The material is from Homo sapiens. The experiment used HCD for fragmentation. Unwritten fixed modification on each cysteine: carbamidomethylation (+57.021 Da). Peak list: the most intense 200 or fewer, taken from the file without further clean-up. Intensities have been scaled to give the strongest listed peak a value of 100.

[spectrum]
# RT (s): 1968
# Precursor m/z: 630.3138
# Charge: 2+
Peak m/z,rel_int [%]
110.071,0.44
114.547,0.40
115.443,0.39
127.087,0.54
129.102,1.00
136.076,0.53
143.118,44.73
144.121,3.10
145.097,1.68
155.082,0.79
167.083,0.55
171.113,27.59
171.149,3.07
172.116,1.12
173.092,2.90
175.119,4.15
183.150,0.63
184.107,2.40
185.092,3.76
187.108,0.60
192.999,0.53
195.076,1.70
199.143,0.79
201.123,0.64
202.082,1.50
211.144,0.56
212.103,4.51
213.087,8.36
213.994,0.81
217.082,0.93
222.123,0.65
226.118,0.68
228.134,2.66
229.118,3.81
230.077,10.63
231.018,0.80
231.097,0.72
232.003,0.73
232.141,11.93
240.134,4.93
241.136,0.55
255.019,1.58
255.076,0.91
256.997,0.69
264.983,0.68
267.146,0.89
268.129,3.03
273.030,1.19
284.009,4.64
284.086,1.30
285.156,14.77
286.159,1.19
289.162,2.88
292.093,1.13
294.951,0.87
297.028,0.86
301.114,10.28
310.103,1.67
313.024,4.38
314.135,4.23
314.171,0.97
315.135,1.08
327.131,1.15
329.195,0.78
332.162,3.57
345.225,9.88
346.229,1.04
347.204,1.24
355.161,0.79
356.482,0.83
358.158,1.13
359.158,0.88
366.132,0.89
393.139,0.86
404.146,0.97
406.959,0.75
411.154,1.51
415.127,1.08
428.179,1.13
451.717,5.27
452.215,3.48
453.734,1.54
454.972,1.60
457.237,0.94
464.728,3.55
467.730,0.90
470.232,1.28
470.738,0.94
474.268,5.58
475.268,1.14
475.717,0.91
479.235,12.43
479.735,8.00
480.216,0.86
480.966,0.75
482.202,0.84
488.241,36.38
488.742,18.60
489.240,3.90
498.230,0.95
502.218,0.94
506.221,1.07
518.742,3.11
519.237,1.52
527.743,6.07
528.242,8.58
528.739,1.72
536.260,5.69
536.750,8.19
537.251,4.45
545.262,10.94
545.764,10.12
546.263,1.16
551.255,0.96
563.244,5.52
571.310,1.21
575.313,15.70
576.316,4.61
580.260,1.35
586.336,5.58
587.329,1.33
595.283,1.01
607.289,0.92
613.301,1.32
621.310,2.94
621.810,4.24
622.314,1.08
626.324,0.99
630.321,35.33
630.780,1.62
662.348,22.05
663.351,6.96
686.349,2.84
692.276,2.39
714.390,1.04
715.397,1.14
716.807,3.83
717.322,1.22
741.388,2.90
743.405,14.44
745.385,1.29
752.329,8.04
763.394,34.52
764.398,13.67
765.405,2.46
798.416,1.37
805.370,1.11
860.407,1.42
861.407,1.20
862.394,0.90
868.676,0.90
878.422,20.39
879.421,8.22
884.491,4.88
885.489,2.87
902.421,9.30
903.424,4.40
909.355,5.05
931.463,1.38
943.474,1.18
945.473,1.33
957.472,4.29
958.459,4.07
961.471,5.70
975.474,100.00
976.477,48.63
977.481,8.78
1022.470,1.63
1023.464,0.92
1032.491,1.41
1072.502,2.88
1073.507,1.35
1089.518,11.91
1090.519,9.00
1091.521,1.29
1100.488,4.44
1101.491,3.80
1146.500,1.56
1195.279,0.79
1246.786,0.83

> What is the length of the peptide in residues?
A total of 12 residues.

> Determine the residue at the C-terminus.
It is arginine (R).

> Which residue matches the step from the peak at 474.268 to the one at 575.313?
The residue matching the gap of 101.045 is threonine (T), residue mass 101.048.

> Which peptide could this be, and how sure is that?
GINPDTSTEIGR
Certainty: firm, 99%

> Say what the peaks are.
975.47 = y9; 976.48 = y9 iso1; 143.12 = a2; 488.24 = y9^2; 763.39 = y7; 171.11 = b2; 662.35 = y6; 878.42 = y8; 488.74 = y9^2 iso1; 575.31 = y5; 285.16 = b3; 764.40 = y7 iso1; 479.24 = y9-18^2; 232.14 = y2; 1089.52 = y10; 545.26 = y10^2; 545.76 = y10^2 iso1; 345.23 = y3; 1090.52 = y10 iso1; 977.48 = y9 iso2; 213.09 = int(PD); 879.42 = y8 iso1; 536.75 = y10-17^2; 479.74 = y9-18^2 iso1; 663.35 = y6 iso1; 536.26 = y10-18^2; 474.27 = y4; 576.32 = y5 iso1; 212.10 = int(NP); 537.25 = y10-17^2 iso1; 957.47 = y9-18; 621.81 = precursor-18^2 iso1; 314.14 = int(PDT); 175.12 = y1; 489.24 = y9^2 iso2; 185.09 = int(PD-28); 144.12 = a2 iso1; 268.13 = b3-17; 621.31 = precursor-18^2; 228.13 = int(IN); 765.41 = y7 iso2; 184.11 = int(NP-28); 860.41 = y8-18; 1091.52 = y10 iso2; 745.39 = y7-18; 861.41 = y8-18 iso1; 286.16 = b3 iso1; 546.26 = y10^2 iso2; 327.13 = int(NPD); 475.27 = y4 iso1; 428.18 = int(NPDT); 172.12 = b2 iso1; 622.31 = precursor-18^2 iso2; 346.23 = y3 iso1; 457.24 = y4-17; 502.22 = int(PDTST); 217.08 = int(DT); 267.15 = b3-18; 231.10 = int(TE)

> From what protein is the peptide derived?
Trafficking protein particle complex subunit 9 (TRAPPC9, Q96Q05), residues 302 to 313.

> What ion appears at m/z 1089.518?
The identity of the m/z 1089.518 peak is y10: the last 10 residues (NPDTSTEIGR), charge 1+.

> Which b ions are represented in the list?
b2 and b3.